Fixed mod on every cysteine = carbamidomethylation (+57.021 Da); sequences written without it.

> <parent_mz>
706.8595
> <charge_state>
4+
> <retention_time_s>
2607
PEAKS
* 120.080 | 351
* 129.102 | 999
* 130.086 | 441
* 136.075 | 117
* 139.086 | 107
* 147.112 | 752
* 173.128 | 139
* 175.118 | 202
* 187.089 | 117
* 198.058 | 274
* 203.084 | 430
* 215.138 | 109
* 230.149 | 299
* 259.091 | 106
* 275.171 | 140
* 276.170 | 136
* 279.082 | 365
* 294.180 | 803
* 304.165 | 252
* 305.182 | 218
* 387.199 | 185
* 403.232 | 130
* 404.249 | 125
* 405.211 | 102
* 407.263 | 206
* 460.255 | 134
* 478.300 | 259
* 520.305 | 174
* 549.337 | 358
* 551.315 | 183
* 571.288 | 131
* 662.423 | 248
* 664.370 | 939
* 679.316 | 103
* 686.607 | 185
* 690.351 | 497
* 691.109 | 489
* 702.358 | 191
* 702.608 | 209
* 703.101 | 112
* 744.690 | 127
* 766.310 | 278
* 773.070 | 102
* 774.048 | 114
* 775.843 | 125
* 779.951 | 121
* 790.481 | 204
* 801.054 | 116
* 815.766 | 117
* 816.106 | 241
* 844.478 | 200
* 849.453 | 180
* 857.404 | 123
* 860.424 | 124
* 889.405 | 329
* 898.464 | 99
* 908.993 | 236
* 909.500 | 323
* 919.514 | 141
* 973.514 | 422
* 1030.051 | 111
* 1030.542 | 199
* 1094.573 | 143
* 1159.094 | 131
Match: M(+15.99)MTKEELEEEQRVQKEQLAAIFK
How sure: 0.55
Other possibilities: MM(+15.99)TKEELEEEQRVQKEQLAAIFK 0.45
The peaks do not settle the modification site.
From protein: Matrix-remodeling-associated protein 7 (MXRA7, P84157)
Peak identities, assuming the first:
ion	m/z
immonium F	120.080
y1-18	129.102
y1-17	130.086
y1	147.112
internal-TK	230.149
internal-EE	259.091
y5^2+	275.171
y2-18	276.170
b2	279.082
y2	294.180
internal-AAIF	403.232
y3	407.263
y4	478.300
y13^3+	520.305
y5	549.337
y6	662.423
precursor-18^4+	702.358
precursor-17^4+	702.608
b6	766.310
y19^3+	773.070
b12^2+	775.843
y13^2+	779.951
y7	790.481
y20^3+	815.766
y20^3+ isotope	816.106
y14^2+	844.478
y21^3+	849.453
b14^2+	889.405
y15^2+	908.993
y15^2+ isotope	909.500
y8	919.514
y16^2+	973.514
y17^2+	1030.051
y18^2+	1094.573
y19^2+	1159.094

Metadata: Sample from Homo sapiens. Sample conditions: clinical group: histologically normal; time: fetal; material: testis; extract: basic reversed-phase peptide fractionation; method: basic reversed-phase fractionation, LTQ Orbitrap Elite; fraction: 10. Digestion: trypsin. Fragmentation was carried out by HCD.